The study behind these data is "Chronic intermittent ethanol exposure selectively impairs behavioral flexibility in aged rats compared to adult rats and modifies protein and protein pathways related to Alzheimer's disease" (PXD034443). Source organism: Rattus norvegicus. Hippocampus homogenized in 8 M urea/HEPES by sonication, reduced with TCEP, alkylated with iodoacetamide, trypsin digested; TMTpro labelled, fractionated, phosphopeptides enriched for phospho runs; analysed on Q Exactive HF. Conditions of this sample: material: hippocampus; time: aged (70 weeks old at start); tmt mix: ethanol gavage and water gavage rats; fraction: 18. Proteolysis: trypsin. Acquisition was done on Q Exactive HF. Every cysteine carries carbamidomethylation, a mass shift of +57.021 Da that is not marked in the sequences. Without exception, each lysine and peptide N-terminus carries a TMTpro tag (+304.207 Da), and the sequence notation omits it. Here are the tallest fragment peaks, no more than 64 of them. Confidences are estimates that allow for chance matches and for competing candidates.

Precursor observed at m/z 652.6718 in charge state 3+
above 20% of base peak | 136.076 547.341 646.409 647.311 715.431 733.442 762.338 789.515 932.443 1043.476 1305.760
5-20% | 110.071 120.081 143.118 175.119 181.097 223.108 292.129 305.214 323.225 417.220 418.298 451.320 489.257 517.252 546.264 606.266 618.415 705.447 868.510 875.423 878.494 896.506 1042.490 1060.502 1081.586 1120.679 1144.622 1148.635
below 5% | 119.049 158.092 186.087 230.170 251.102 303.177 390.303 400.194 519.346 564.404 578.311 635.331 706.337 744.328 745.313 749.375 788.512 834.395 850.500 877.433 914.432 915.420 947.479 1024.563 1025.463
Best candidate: LEVSYQGLDTENQR
P(correct): 99%
Mods: only the fixed ones
Formula: C77[13C]7H135N21[15N]2O30
Calculated mass: 1954.9921 Da
Precursor mass error: +0.8 ppm
Share of listed intensity explained: 79%
Bond coverage: 13 of 13
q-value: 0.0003
Precursor neutral mass: 1954.994 Da
Order not fixed by the main ion series: none
Ion assignments: y_1 = 175.119; y_2 = 303.177; y_3 = 417.220; y_4 = 546.264; y_5 = 647.311; y_6 = 762.338; y_7 = 875.423; y_8 = 932.443; y_9 = 1060.502; b_1 = 418.298; b_2 = 547.341; b_3 = 646.409; b_4 = 733.442; b_5 = 896.506; b_6 = 1024.563; b_7 = 1081.586; y_1-NH3 = 158.092; y_3-NH3 = 400.194; y_6-H2O = 744.328; y_6-NH3 = 745.313; y_8-H2O = 914.432; y_8-NH3 = 915.420; y_9-H2O = 1042.490; y_9-NH3 = 1043.476; b_4-H2O = 715.431; b_5-H2O = 878.494; a_1 = 390.303; a_2 = 519.346; a_3 = 618.415; a_4 = 705.447; a_5 = 868.510; QG internal = 186.087; SY-CO internal = 223.108; SY internal = 251.102; YQ internal = 292.129; immonium Y = 136.076; intact tag = 305.214